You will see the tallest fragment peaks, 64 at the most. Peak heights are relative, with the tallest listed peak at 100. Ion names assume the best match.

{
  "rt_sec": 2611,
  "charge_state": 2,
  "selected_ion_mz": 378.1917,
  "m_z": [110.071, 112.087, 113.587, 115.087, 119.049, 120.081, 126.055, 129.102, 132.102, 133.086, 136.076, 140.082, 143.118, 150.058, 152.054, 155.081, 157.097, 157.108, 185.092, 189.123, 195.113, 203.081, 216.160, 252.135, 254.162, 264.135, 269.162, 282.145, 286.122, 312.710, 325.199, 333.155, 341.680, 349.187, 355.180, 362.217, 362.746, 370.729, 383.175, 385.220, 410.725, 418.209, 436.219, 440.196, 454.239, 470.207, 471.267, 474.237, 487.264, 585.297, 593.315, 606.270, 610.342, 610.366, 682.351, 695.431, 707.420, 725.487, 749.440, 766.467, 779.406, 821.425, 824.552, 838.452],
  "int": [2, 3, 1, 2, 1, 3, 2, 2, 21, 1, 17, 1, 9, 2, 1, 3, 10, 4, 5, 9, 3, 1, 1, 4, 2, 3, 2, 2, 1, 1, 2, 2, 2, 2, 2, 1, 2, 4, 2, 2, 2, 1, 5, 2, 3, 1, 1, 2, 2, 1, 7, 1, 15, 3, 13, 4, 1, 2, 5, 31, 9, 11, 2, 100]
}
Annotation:
132.102,y1
189.123,y2
474.237,y5
185.092,b2
282.145,b3
436.219,b5
264.135,b3-H2O
418.209,b5-H2O
606.270,b7-H2O
157.097,a2
Best match: SPPPGMGL
Conf.: near certain
Modified residues: none; Elemental formula: C33H54N8O10S; Calculated mass: 754.3684 Da; Source protein: Splicing factor, proline- and glutamine-rich (SFPQ, P23246); Organism: Homo sapiens; Precursor neutral mass: 754.369 Da
Apparently also in the isolation window: RPAERLDYL [z=3] - b2 254.162, b3 325.199, b4 454.239, b5 610.342, b7 838.452

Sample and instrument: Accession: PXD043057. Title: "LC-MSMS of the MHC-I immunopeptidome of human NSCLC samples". The sample originates from Homo sapiens. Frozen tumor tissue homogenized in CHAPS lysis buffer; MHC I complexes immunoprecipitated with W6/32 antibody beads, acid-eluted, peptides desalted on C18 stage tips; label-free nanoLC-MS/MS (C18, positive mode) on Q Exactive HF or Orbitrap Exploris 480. The sample: material: lung tumor tissue; clinical group: non-small cell lung carcinoma; extract: MHC class I immunoprecipitation (W6/32), eluted peptides. Enzyme: none (no digestion step).